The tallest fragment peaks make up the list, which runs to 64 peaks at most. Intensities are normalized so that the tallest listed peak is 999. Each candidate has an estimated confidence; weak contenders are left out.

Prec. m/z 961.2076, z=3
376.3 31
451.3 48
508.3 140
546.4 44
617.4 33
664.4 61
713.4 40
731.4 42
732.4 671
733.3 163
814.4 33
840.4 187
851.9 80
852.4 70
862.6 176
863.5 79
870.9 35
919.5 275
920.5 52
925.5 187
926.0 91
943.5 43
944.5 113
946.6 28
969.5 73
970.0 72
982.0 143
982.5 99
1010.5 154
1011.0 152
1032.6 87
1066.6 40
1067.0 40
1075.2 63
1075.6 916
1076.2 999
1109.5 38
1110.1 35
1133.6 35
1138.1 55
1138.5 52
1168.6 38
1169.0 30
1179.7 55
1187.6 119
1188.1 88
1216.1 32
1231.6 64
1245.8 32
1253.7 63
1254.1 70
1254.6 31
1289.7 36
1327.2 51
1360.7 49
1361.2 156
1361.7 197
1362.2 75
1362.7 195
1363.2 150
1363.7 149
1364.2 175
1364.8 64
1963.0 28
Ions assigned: 451.3 [y1] | 508.3 [y2] | 664.4 [y4] | 862.6 [y6] | 919.5 [y7] | 1032.6 [y8] | 1179.7 [y9] | 969.5 [y16(2+)] | 1075.6 [y18(2+)] | 1168.6 [y20(2+)] | 1253.7 [y22(2+)] | 376.3 [b1] | 546.4 [b3] | 617.4 [b4] | 732.4 [b5] | 944.5 [b7] | 851.9 [b14(2+)] | 925.5 [b15(2+)] | 1963.0 [b16] | 982.0 [b16(2+)] | 1010.5 [b17(2+)] | 1109.5 [b19(2+)] | 1138.1 [b20(2+)] | 1187.6 [b21(2+)] | 1066.6 [y18-H2O(2+)] | 733.3 [b5 M+1] | 863.5 [y6 M+1] | 920.5 [y7 M+1]
Best candidate: (+304.21)-AGIADPDRPTGSFLFLGPTGVGK(+304.21)
Confidence: 0.99
Mods: a TMTpro tag on the N-terminus and a TMTpro tag on K23
Matched intensity: 51%
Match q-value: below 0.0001
Protein: Chaperone protein ClpB (clpB, A0A291QCB4)
Taxon: Streptomyces formicae
Neutral mass: 2880.601 Da

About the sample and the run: Taxonomy: Streptomyces formicae. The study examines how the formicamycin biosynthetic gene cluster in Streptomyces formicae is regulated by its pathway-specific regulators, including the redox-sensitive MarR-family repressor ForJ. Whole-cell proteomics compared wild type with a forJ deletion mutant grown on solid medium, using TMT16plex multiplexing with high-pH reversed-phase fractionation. Recorded for this sample: material: whole-cell biomass; medium: SFM agar; time: 5 days growth. Protease: trypsin. The mass spectrometer used was Orbitrap Eclipse, with CID as the fragmentation method. Low-resolution MS/MS; allow 0.5 m/z on fragment masses.